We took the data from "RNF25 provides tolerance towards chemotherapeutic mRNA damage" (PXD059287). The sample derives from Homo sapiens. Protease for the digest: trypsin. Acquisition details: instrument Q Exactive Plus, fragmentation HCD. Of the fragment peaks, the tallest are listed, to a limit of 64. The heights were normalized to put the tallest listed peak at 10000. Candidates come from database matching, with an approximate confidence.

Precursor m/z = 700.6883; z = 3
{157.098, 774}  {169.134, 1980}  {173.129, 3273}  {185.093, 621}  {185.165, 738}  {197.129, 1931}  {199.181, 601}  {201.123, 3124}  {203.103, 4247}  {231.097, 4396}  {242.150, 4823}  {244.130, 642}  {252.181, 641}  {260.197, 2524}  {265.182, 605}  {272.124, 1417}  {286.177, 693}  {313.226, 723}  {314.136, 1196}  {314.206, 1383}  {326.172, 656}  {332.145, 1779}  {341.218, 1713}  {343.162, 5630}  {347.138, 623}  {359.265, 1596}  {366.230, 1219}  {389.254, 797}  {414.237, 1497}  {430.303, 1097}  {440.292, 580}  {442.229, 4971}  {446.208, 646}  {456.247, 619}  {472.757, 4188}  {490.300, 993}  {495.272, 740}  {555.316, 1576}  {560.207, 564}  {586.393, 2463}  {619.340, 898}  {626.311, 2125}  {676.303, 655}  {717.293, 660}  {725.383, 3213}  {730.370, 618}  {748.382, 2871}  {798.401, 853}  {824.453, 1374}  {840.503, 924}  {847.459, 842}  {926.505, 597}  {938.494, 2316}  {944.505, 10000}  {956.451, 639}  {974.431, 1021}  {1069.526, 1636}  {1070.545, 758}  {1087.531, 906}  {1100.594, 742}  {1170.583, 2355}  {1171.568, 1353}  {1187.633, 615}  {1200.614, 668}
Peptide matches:
#1 GALVVEDNDSGVPVEETK[GG]K - fairly high, 95%
#2 GALVVEDNDSGVPVEETKK[GG] - very low, 5%
The site of the modification is ambiguous.
Elemental formula: C88H146N24O35; Theoretical neutral mass: 2099.0382 Da; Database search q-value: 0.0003; Protein match: Pseudouridylate synthase 7 homolog (PUS7, Q96PZ0); Stretches of unproven order: G1-L3, E6-N8, G11-V12, K18-K19
Annotated peaks for the first candidate:
389.254	y2
490.300	y3
619.340	y4
748.382	y5
847.459	y6
944.505	y7
472.757	y7(2+)
1100.594	y9
1187.633	y10
242.150	b3
341.218	b4
440.292	b5
798.401	b8
730.370	y5-H2O
926.505	y7-H2O
1170.583	y10-NH3
313.226	a4
244.130	internal SGV
326.172	internal PVE